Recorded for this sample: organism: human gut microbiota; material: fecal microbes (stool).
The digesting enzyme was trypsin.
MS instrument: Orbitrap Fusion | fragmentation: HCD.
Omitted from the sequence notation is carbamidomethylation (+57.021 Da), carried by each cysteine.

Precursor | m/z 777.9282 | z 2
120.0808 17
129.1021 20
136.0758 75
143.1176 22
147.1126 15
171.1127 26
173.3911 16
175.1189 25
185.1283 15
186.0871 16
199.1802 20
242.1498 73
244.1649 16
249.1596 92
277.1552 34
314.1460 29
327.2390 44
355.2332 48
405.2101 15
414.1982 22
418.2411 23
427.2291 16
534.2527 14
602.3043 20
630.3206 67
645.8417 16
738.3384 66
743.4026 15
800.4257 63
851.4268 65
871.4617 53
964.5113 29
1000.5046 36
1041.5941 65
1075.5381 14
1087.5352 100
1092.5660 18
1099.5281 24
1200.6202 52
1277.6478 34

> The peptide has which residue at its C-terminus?
R, arginine.

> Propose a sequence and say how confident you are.
IAGLLSEAGLPDAATR
Confidence: confident

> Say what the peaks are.
int(GL-CO)	143.1176
int(GL)	171.1127
y1	175.1189
b2	185.1283
b3	242.1498
a4	327.2390
b4	355.2332
y4	418.2411
y9-H2O²⁺	427.2291
y6	630.3206
y7	743.4026
y8	800.4257
y9	871.4617
y10	1000.5046
y11	1087.5352
y12	1200.6202